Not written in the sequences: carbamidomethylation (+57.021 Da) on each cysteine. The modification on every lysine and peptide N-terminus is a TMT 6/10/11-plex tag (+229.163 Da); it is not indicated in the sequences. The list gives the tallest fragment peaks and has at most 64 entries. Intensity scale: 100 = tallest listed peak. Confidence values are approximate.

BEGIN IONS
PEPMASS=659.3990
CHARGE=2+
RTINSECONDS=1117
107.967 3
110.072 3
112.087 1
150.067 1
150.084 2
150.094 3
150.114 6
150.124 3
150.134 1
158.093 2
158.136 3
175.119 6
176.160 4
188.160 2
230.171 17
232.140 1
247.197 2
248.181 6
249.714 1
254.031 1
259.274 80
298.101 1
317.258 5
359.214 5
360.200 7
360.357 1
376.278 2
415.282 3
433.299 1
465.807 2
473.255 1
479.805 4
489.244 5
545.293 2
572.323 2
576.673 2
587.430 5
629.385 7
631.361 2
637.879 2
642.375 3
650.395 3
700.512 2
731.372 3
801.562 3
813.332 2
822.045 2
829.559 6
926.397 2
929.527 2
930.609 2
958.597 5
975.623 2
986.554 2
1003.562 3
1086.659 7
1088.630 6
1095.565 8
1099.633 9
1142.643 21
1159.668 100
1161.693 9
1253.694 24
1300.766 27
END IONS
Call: KLEEQGR, probability 90%
PTMs: only the fixed ones
Chemical formula: C51[13C]8H102N14[15N]2O17
Calculated mass: 1316.7818 Da
Backbone bonds with an ion: 6 of 6
From protein: Surfactin synthase subunit 3 (srfAC, Q08787)
Protein positions: 1132-1138
Protein's organism: Bacillus subtilis
Neutral mass: 1316.783 Da
Residues whose order the peaks leave open: none
Fragment matches: [(112.087, "immonium R-17"), (158.093, "y1-17"), (175.119, "y1"), (230.171, "cleaved tag"), (232.140, "y2"), (360.200, "y3"), (479.805, "b4(2+)"), (489.244, "y4"), (587.430, "b1"), (650.395, "parent-18(2+)"), (700.512, "b2"), (731.372, "y6"), (801.562, "a3"), (829.559, "b3"), (930.609, "a4"), (958.597, "b4"), (1086.659, "b5")]

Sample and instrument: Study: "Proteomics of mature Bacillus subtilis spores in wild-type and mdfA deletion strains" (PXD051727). Derived from Bacillus subtilis PY79. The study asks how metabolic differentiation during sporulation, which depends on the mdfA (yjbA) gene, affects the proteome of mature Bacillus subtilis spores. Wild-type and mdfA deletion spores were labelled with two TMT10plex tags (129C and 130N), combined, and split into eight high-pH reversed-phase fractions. Sample details: strain: PY79; material: mature spores; extract: high pH reversed-phase peptide fraction; fraction: 3. Enzymatic digestion was performed using trypsin. Spectrometer: Orbitrap Fusion.